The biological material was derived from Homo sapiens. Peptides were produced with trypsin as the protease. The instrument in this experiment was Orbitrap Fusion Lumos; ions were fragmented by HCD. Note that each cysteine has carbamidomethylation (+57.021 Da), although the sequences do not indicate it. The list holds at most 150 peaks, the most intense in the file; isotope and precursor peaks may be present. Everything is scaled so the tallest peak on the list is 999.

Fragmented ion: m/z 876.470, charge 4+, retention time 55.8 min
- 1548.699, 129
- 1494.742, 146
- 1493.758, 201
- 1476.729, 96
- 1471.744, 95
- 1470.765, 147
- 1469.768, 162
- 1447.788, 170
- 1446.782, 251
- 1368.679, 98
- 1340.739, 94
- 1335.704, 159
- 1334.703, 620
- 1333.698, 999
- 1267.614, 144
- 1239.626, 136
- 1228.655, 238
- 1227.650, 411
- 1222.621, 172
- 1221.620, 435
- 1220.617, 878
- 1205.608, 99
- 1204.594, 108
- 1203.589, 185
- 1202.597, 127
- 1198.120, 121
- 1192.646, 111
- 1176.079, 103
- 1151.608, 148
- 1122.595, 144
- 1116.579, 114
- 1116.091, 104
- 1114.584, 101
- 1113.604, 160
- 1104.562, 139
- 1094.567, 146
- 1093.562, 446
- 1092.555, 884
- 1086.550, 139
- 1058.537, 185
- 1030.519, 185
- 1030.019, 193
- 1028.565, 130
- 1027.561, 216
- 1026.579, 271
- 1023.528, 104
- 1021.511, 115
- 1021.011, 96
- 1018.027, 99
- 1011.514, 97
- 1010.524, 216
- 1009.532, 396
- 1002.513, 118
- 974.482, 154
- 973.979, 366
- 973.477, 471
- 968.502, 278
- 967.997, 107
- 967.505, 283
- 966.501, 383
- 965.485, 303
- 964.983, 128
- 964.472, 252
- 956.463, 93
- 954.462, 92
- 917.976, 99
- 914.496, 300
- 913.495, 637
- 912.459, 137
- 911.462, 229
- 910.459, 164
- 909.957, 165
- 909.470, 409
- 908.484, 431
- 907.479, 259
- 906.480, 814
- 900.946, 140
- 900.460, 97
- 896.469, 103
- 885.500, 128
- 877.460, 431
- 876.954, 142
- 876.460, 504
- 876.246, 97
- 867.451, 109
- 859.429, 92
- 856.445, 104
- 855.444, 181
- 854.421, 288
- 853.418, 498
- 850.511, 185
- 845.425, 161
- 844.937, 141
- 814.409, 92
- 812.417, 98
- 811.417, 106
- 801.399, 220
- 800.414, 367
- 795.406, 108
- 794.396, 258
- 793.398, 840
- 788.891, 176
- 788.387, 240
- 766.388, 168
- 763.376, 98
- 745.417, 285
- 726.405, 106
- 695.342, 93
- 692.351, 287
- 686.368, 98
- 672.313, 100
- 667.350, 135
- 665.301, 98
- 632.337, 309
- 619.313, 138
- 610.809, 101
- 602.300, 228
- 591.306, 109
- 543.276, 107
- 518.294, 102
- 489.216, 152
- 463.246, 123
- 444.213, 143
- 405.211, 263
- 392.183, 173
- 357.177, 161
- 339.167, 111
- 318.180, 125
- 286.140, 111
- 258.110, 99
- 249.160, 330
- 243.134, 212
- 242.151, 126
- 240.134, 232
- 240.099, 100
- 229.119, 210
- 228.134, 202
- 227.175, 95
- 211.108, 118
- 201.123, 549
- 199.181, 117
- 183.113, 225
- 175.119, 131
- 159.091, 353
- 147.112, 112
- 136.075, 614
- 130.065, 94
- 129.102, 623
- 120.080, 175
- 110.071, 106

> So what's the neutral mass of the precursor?
Neutral mass = 4 × (m/z − 1.00728) = 3501.851 Da.

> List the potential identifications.
KLELSDNIISGGLEVLAEKCPNLTYLNLSGNK
Reliability: confident, 99%

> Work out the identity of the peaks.
m/z 129.102: y1-H2O+
m/z 136.075: imm(Y)
m/z 147.112: y1+
m/z 228.134: GGL internal
m/z 318.180: y3+
m/z 357.177: GGLE internal
m/z 405.211: y4+
m/z 518.294: y5+
m/z 632.337: y6+
m/z 667.350: y12++
m/z 686.368: b6+
m/z 726.405: b14-H2O++
m/z 745.417: y7+
m/z 800.414: b7+
m/z 811.417: y14++
m/z 876.460: parent++++
m/z 885.500: a8+
m/z 896.469: b8-NH3+
m/z 908.484: y8+
m/z 911.462: y16++
m/z 913.495: b8+
m/z 914.496: b8+ isotope
m/z 1009.532: y9+
m/z 1026.579: b9+
m/z 1113.604: b10+
m/z 1122.595: y10+
m/z 1227.650: b12+
m/z 1228.655: b12+ isotope
m/z 1333.698: y12+
m/z 1334.703: y12+ isotope
m/z 1335.704: y12+ 2nd isotope
m/z 1340.739: b13+
m/z 1469.768: b14+
m/z 1470.765: b14+ isotope
m/z 1476.729: y13-NH3+
m/z 1493.758: y13+

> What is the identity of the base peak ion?
mz=1333.698; ion=y12+; description=the last 12 residues (PNLTYLNLSGNK), charge 1+

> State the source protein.
Acidic leucine-rich nuclear phosphoprotein 32 family member E (ANP32E, Q9BTT0), residues 68 to 99.

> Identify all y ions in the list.
y1, y3, y4, y5, y6, y7, y8, y9, y10, y12, y13, y14 and y16.

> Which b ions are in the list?
b6, b7, b8, b9, b10, b12, b13 and b14.